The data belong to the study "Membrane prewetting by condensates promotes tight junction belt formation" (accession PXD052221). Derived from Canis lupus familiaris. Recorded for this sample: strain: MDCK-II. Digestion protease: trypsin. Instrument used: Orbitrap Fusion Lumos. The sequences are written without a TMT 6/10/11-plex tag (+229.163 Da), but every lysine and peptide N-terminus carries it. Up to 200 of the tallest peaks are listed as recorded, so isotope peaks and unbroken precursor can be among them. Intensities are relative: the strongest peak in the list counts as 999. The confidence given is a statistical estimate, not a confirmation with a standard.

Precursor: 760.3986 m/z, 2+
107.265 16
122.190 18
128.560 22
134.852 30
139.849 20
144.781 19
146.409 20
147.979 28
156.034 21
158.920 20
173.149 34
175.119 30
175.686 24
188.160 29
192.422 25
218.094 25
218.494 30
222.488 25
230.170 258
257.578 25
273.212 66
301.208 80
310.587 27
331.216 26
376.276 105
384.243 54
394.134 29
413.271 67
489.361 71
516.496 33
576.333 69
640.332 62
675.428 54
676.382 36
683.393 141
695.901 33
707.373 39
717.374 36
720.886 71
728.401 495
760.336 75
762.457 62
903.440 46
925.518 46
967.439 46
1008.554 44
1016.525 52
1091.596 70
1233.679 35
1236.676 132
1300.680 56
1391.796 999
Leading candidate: AM[Oxidation]M[Oxidation]YSGELK
Estimated confidence: fairly high
PTMs: oxidation on M2 and oxidation on M3 | Elemental formula: C60[13C]8H112N12[15N]2O20S2 | Calculated mass: 1518.7828 Da | Mass error: -0.1 ppm | Intensity explained: 35% | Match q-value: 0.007 | Species: Canis lupus | Order not fixed by the main ion series: G6-E7
Marked peaks:
y1 +K 376.276
y2 +L 489.361
y4 +GE 675.428
y5 +S 762.457
y6 +Y 925.518
b1 +A 301.208
y7-CH4SO 1008.554
b2-CH4SO 384.243
b7-CH4SO 967.439
a1 273.212
prec-CH4SO²⁺ 728.401
whole tag 230.170